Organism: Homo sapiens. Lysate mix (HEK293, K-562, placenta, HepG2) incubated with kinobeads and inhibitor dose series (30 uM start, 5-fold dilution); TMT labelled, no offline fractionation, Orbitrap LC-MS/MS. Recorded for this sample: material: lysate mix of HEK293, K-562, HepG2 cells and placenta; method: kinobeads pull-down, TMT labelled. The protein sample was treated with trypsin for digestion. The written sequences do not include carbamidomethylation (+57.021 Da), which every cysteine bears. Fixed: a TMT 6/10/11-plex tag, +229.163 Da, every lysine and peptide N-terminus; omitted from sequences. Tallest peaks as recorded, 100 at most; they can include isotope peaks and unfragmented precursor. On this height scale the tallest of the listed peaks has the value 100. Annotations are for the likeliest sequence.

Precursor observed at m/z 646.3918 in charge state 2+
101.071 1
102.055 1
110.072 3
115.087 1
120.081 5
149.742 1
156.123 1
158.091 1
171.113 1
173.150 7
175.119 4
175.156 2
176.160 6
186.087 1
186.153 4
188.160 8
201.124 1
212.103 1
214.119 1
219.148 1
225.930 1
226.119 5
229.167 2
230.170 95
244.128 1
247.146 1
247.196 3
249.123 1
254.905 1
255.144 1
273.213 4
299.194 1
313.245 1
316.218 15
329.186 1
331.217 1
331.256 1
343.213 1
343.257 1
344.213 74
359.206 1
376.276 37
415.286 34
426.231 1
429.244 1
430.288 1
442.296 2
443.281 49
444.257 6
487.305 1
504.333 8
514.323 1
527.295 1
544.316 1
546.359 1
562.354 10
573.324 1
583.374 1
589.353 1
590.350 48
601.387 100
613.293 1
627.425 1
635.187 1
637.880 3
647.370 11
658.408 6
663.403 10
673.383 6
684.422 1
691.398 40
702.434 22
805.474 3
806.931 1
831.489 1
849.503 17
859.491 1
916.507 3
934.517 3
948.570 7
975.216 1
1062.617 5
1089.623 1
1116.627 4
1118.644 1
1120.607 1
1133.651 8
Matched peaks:
- y1, 376.276
- y2, 504.333
- y3, 601.387
- y4, 702.434
- y5, 849.503
- y6, 948.570
- b1, 344.213
- b2, 443.281
- b3, 590.350
- b4, 691.398
- b6, 916.507
- y2-17, 487.305
- y3-18, 583.374
- y4-18, 684.422
- y5-18, 831.489
- b3-17, 573.324
- b4-18, 673.383
- a1, 316.218
- a2, 415.286
- a3, 562.354
- a4, 663.403
- parent-17^2, 637.880
- int. VF-28, 219.148
- int. PQ, 226.119
- int. VF, 247.146
- int. FT, 249.123
- imm. Q, 101.071
- imm. F, 120.081
- whole tag, 230.170
Peptide call: NVFTPQK (confidence 99%)
Monoisotopic mass: 1290.7702 Da; Precursor error: -0.9 ppm; Cleavages seen: 6 of 6; Precursor neutral mass: 1290.769 Da; Termini: one end was not made by the enzyme; Order taken from the database: none